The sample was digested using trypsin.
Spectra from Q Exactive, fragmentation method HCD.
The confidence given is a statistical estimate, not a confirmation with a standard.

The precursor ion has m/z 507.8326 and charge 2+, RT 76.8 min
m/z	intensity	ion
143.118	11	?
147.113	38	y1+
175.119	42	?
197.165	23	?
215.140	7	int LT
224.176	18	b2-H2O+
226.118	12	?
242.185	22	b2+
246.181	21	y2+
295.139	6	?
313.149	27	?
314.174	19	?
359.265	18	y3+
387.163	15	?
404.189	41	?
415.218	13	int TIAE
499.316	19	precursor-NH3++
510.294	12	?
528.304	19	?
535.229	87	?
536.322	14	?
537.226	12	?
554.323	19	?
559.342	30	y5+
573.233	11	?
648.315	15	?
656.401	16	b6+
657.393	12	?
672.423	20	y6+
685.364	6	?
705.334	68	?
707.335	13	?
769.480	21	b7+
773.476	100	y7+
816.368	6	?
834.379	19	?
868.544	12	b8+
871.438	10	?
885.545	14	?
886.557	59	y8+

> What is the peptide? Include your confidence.
KLTIAELVK
Estimated probability: 99%

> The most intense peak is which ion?
That's y7+ at m/z 773.476, in other words the last 7 residues (TIAELVK), charge 1+.

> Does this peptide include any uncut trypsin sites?
1 (after K1).

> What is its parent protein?
Large ribosomal subunit protein eL18 (rpl18e, R9T7N2, Methanomassiliicoccus intestinalis), residues 100 to 108.

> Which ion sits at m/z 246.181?
m/z 246.181 represents y2+, namely the last 2 residues (VK), charge 1+.